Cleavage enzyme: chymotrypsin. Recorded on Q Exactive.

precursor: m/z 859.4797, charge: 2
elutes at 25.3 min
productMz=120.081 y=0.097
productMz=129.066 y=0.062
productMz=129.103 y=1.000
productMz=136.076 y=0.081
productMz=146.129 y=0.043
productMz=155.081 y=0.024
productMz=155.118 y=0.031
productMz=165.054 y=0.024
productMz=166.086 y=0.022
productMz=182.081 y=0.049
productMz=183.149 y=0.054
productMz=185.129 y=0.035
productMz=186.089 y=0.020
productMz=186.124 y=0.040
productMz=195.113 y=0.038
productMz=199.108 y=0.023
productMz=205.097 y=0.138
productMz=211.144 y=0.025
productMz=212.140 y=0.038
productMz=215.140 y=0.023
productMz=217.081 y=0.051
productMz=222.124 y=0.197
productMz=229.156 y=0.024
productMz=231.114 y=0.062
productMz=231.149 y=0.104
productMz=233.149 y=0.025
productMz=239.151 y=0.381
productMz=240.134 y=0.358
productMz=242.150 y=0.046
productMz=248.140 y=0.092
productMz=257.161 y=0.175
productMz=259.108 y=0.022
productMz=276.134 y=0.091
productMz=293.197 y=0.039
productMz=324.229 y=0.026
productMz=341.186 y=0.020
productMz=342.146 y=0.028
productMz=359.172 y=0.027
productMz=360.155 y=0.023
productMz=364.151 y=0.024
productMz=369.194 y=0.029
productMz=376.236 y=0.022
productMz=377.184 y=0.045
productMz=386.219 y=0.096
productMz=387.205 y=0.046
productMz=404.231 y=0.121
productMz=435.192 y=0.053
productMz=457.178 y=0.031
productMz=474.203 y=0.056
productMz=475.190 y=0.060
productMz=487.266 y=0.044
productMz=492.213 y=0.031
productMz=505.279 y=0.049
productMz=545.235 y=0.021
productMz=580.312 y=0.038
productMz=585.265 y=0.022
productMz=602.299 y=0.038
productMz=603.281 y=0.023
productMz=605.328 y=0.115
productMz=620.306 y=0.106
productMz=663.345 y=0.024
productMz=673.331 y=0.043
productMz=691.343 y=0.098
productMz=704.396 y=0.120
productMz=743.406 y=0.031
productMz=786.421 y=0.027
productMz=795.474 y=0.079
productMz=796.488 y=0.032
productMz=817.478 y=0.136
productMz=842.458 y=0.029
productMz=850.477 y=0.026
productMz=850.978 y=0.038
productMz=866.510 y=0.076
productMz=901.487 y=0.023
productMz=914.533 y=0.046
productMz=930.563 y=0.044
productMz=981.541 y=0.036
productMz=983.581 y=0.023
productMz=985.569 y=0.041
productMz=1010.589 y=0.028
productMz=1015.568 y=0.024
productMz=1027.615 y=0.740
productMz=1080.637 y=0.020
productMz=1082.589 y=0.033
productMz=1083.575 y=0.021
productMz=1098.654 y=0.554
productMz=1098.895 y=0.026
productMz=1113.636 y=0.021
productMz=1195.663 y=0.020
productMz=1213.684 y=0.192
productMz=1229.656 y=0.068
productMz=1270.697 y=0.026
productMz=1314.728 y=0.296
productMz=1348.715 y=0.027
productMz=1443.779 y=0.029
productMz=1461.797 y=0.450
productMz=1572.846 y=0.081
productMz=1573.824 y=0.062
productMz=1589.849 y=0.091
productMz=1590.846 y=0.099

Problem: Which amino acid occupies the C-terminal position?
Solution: L/I, that is, leucine or isoleucine.

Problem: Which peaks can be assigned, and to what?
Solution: y2 +TL = 233.149; y5 +RTD = 605.328; y6 +V = 704.396; y7 +L = 817.478; y8 +I = 930.563; y9 +P = 1027.615; y10 +A = 1098.654; y11 +D = 1213.684; y12 +T = 1314.728; y13 +F = 1461.797; y14 +Q = 1589.849; b2 +KQ = 257.161; b3 +F = 404.231; b4 +T = 505.279; b5 +D = 620.306; b6 +A = 691.343; b8 +PI = 901.487; b10 +LV = 1113.636; b13++ +RTD = 743.406; y2-H2O = 215.140; y9-NH3 = 1010.589; y10-H2O = 1080.637; y11-H2O = 1195.663; y13-H2O = 1443.779; y14-H2O++ = 786.421; b2-H2O = 239.151; b2-NH3 = 240.134; b3-H2O = 386.219; b3-NH3 = 387.205; b4-H2O = 487.266; b5-H2O = 602.299; b5-NH3 = 603.281; b6-H2O = 673.331; a3 = 376.236; a6 = 663.345; parent-H2O++ = 850.477; int. PI-CO = 183.149; int. PI = 211.144; int. TD = 217.081; int. QF-CO = 248.140; int. QF = 276.134; int. PIL = 324.229; int. QFT-H2O = 359.172; int. FTD = 364.151; int. QFT = 377.184; int. FTDA = 435.192; int. QFTD = 492.213; immonium F = 120.081; parent-H2O++ 13C = 850.978; y14 13C = 1590.846

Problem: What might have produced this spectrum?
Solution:
- KQFTDAPILVRTDTL, confident, 99%

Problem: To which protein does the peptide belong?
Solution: Putative Nitrite oxidoreductase, alpha subunit (NITMOv2_4538, A0A0K2GJY5), residues 379 to 393.

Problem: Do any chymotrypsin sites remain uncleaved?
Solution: The sequence shows 2: after F3 and L9.

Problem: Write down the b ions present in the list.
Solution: b2, b3, b4, b5, b6, b8, b10 and b13.

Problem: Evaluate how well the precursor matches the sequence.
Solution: Theoretical m/z 859.4778; mass error +2.2 ppm.